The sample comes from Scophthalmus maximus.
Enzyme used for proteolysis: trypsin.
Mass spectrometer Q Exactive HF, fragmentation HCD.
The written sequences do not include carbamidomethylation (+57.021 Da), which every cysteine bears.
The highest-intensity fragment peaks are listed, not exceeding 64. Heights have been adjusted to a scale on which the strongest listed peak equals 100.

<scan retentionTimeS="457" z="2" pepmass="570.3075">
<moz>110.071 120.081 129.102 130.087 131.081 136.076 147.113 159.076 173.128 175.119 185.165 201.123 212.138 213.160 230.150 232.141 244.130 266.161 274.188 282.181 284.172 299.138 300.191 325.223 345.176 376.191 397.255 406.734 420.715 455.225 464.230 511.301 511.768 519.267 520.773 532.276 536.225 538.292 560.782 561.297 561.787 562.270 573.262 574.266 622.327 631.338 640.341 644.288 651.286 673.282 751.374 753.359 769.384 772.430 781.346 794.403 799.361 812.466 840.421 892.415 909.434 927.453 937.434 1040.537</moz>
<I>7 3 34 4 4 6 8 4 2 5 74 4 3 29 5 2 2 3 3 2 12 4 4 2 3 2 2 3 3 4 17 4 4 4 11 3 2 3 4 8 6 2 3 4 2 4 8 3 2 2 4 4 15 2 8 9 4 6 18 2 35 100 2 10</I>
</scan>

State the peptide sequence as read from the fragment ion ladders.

A precursor at m/z 570.3075 with charge 2+ means a neutral mass of 1138.600 Da.

For the y series, read from the C-terminus and start from water plus a proton (19.018):
y1 147.113: +128.095 = K
y2 284.172: +137.059 = H
y3 397.255: +113.083 = L/I
y4 511.301: +114.046 = N
y5 640.341: +129.040 = E
y6 769.384: +129.043 = E
y7 840.421: +71.037 = A
y8 927.453: +87.032 = S
y9 1040.537: +113.084 = L/I
From the final y ion to the whole peptide (MH+): 99.07 = V

b series, N-terminal residue first, counted from a proton (1.007):
b2 213.160: +212.153 = perhaps L/I + V (order unknown)
b3 300.191: +87.031 = S

Matched peptide: VLSAEENLHK. Calculated mass: 1138.598 Da. The masses do not tell L from I, so that choice is not read from the ladders.

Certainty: high, 99%
Ion assignments: 927.453 -> y8; 185.165 -> a2; 909.434 -> y8-H2O; 129.102 -> y1-H2O; 213.160 -> b2; 840.421 -> y7; 464.230 -> y8++; 769.384 -> y6; 284.172 -> y2; 520.773 -> y9++; 1040.537 -> y9; 640.341 -> y5; 147.113 -> y1; 561.297 -> prec-H2O++; 110.071 -> Imm-H; 751.374 -> y6-H2O; 300.191 -> b3; 159.076 -> int SA; 511.301 -> y4; 201.123 -> int LS; 130.087 -> y1-NH3; 131.081 -> int SA-CO; 455.225 -> y8-H2O++; 511.768 -> y9-H2O++; 266.161 -> y2-H2O; 420.715 -> y7++; 173.128 -> int LS-CO; 282.181 -> b3-H2O; 397.255 -> y3; 376.191 -> y6-H2O++; 622.327 -> y5-H2O